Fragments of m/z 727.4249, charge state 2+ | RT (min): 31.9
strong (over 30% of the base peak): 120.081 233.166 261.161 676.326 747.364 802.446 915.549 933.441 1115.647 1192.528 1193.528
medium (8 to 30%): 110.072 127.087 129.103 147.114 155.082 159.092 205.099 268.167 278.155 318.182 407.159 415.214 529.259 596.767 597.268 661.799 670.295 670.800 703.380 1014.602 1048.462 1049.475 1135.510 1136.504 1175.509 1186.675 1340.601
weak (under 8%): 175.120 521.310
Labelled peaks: [(175.120, "y1"), (703.380, "y6"), (802.446, "y7"), (1014.602, "y9"), (1115.647, "y10"), (1186.675, "y11"), (155.082, "b2"), (268.167, "b3"), (521.310, "b6-18"), (127.087, "a2")]
Best hit: GPLATVLVQEGTLR, confident
Chemical formula: C64H112N18O20
Monoisotopic mass: 1452.8300 Da
Precursor mass error: +3.6 ppm
Backbone bonds with an ion: 7 of 13
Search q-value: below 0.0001
From protein: Translation initiation factor IF-2 (infB, Q72ER1)
Residues: 768-781
Species: Nitratidesulfovibrio vulgaris
Stretches of unproven order: G1-P2, V6-L7, Q9-L13
Likely also present: LFGSDWAFNHMK (2+, m/z 726.84): y1 147.114, b2 261.161, y2 278.155, b3 318.182, y3 415.214, y4 529.259, y5 676.326, y6 747.364, y7 933.441, y9 1135.510, y10 1192.528

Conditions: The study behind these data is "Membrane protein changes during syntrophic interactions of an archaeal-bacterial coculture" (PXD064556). Species listed for the study: Nitratidesulfovibrio vulgaris str. Hildenborough and Methanococcus maripaludis S2. The study examines how membrane proteins change when the methanogenic archaeon Methanococcus maripaludis grows in syntrophic coculture with the bacterium Desulfovibrio vulgaris. Monocultures of each partner and cocultures were grown anaerobically in CCMA medium to stationary phase, in 5 biological replicates each, and analysed by label-free proteomics. Experimental condition: material: whole cells; medium: CCMA medium, anaerobic, 37 °C; time: stationary phase. The peptides come from proteins digested with trypsin. Mass spectrometer Orbitrap Exploris 480, fragmentation HCD.